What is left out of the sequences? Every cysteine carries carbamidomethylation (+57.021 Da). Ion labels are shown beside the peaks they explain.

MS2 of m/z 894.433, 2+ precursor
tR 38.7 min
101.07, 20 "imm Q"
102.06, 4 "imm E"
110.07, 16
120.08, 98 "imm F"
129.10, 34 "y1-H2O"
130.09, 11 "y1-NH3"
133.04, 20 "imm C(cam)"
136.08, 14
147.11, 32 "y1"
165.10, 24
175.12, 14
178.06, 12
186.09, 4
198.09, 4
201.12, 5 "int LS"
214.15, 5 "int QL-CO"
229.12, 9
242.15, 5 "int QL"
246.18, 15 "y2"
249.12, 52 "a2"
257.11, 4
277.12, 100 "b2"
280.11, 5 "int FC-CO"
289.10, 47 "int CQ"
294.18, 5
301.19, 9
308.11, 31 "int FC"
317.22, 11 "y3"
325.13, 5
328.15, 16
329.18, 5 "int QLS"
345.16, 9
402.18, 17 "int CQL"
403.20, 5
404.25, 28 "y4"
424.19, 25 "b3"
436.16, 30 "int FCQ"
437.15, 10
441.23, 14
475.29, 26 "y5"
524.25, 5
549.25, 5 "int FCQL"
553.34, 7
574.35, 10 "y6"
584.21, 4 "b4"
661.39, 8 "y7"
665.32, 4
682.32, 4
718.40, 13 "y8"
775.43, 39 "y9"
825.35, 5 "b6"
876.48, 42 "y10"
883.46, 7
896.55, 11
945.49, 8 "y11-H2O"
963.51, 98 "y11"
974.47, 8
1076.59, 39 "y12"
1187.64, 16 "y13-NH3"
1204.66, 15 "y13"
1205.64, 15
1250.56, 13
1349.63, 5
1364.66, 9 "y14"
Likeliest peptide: FEFCQLSTGGSVASAVK (0.99)
Formula: C78H122N20O26S; Calculated mass: 1786.8560 Da; Matched intensity: 79%; Bond coverage: 15 of 16; Protein match: Histone deacetylase 1 (HDAC1, Q13547)

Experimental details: Organism(s): Homo sapiens. Sample conditions: run type: fraction series; strain: MHCC97H; material: cells; health: hepatocellular carcinoma; method: Q Exactive, data-dependent LC-MS/MS. Ions fragmented via HCD.